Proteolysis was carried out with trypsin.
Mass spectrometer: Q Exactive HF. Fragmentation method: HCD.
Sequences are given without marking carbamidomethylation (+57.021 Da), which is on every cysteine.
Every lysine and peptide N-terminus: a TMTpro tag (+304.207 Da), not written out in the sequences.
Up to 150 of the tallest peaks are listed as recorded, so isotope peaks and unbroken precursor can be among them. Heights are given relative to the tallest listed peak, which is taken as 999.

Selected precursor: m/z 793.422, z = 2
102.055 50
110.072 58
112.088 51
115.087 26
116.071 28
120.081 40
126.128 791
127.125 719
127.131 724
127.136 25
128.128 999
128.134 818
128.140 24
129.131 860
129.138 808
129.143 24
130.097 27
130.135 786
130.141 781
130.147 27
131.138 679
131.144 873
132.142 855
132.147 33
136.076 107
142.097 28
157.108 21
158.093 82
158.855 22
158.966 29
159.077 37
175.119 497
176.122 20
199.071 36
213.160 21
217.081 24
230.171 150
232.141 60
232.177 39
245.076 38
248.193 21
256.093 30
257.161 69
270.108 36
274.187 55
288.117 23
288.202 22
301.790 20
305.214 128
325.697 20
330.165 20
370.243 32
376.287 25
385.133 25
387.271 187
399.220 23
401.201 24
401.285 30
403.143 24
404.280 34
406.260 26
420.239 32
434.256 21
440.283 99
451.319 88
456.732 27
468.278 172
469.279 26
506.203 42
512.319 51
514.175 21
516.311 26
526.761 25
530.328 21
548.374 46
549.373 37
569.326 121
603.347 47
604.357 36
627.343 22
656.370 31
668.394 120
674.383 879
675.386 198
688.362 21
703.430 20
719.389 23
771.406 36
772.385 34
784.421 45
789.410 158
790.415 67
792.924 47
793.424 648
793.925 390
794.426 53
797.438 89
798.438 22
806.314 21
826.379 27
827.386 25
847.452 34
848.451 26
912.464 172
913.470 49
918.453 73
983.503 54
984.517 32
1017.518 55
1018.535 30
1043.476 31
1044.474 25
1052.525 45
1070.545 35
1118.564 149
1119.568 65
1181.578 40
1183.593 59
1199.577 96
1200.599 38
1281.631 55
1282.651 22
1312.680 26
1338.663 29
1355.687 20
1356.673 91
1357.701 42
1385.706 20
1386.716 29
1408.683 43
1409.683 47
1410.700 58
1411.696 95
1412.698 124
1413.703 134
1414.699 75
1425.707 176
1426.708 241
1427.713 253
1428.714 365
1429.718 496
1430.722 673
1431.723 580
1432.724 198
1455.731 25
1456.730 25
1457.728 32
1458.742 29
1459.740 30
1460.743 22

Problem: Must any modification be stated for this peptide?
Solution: No, none to report.

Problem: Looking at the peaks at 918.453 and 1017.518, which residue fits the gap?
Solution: The residue mass of valine (V) is 99.068, which matches the gap of 99.065.

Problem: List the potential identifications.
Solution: YTVEDASEIVR, probability 99%

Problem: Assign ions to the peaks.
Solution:
- 102.055: imm E
- 112.088: imm R-NH3
- 126.128: tag reporter
- 127.125: tag reporter
- 127.131: tag reporter
- 127.136: tag reporter
- 128.128: tag reporter
- 128.134: tag reporter
- 128.140: tag reporter
- 129.131: tag reporter
- 129.138: tag reporter
- 129.143: tag reporter
- 130.135: tag reporter
- 130.141: tag reporter
- 130.147: tag reporter
- 131.138: tag reporter
- 131.144: tag reporter
- 132.142: tag reporter
- 132.147: tag reporter
- 136.076: imm Y
- 157.108: y1-H2O
- 158.093: y1-NH3
- 159.077: int(AS)
- 175.119: y1
- 176.122: y1 isotope
- 199.071: int(SE-H2O)
- 213.160: int(IV)
- 217.081: int(SE)
- 245.076: int(ED)
- 257.161: y2-NH3
- 270.108: int(ASE-H2O)
- 274.187: y2
- 288.117: int(ASE)
- 305.214: intact tag
- 330.165: int(TVE)
- 370.243: y3-NH3
- 387.271: y3
- 401.201: int(ASEI)
- 403.143: int(EDAS)
- 440.283: a1
- 468.278: b1
- 469.279: b1 isotope
- 516.311: y4
- 569.326: b2
- 603.347: y5
- 656.370: y6-H2O
- 668.394: b3
- 674.383: y6
- 675.386: y6 isotope
- 771.406: y7-H2O
- 772.385: y7-NH3
- 784.421: precursor-H2O 2+
- 789.410: y7
- 790.415: y7 isotope
- 793.424: precursor 2+
- 793.925: precursor 2+ isotope
- 794.426: precursor 2+ 2nd isotope
- 797.438: b4
- 798.438: b4 isotope
- 912.464: b5
- 913.470: b5 isotope
- 918.453: y8
- 983.503: b6
- 1017.518: y9
- 1052.525: b7-H2O
- 1118.564: y10
- 1119.568: y10 isotope
- 1199.577: b8